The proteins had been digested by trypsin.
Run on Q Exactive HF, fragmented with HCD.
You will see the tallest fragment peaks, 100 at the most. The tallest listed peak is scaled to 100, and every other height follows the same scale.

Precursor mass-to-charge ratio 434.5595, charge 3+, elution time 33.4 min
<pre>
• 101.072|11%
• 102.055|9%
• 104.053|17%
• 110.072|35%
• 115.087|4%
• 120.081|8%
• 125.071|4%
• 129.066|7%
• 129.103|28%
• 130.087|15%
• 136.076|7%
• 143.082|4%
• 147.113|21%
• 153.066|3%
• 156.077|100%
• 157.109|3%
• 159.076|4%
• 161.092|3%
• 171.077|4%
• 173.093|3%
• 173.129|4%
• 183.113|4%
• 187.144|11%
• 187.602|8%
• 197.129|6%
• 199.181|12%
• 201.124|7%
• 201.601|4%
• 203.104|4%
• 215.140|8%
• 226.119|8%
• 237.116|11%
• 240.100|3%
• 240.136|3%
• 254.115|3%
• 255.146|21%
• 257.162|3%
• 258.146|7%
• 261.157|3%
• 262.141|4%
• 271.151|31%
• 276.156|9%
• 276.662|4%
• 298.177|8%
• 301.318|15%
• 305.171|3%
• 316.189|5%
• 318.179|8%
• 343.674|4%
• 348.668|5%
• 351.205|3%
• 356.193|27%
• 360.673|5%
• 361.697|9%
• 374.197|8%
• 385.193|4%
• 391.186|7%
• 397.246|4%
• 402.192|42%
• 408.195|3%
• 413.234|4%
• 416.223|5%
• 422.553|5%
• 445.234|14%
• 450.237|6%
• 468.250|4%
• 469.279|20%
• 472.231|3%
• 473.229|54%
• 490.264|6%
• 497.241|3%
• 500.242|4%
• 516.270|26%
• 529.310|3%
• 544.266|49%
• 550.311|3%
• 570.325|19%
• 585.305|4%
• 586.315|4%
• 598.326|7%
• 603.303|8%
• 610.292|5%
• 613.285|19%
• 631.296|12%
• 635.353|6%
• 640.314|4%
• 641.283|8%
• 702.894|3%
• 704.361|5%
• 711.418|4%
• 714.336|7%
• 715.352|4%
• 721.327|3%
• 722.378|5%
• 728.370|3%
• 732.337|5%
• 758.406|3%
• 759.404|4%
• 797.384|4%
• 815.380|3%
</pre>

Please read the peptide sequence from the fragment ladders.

Precursor m/z 434.5595, charge 3+, neutral mass 1300.657 Da.

The y series goes from the C-terminus, and its starting value is water plus a proton (19.018):
y1 156.077: +137.059 = H
y2 255.146: +99.069 = V
y3 356.193: +101.047 = T
y4 469.279: +113.086 = L/I
y5 570.325: +101.046 = T
y7 758.406: +188.081 = a gap consistent with G + M, or S + T
Delta mass, final y ion to intact peptide (MH+): 543.26 = a stretch of undetermined residues

Reading from the N-terminal end, the b series starts at a proton (1.007):
b2 271.151: +270.144 = a gap consistent with N + R
b3 402.192: +131.041 = M
b4 473.229: +71.037 = A
b5 544.266: +71.037 = A
b6 631.296: +87.030 = S

From b 631.296, y 570.325 and the neutral mass: 101.05 = T

Combined: {270.144}MAASTTLTVH. These steps give only the mass of each gap. L stands for leucine or isoleucine, which have the same mass.

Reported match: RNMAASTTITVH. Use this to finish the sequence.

- RN: calculated 270.144, observed 270.144
The whole peptide comes to 1300.656 Da, against 1300.657 measured.

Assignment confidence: confident
Fragment matches: imm. M 104.053, imm. H 110.072, int AA-CO 115.087, int AA 143.082, y1 156.077, int AS 159.076, int TV-CO 173.129, int TV-H2O 183.113, int TI-CO 187.144, int TI-H2O 197.129, int TV 201.124, b3²⁺ 201.601, int TT 203.104, int TI 215.140, b4²⁺ 237.116, y2 255.146, b2 271.151, y5-H2O²⁺ 276.662, int TTI-H2O 298.177, int TTI 316.189, y3 356.193, a3 374.197, b3 402.192, b8-H2O²⁺ 408.195, a4 445.234, y4 469.279, b4 473.229, a5 516.270, b5 544.266, y5 570.325, a6 603.303, b6-H2O 613.285, b6 631.296, b7-H2O 714.336, y7 758.406, b8-H2O 815.380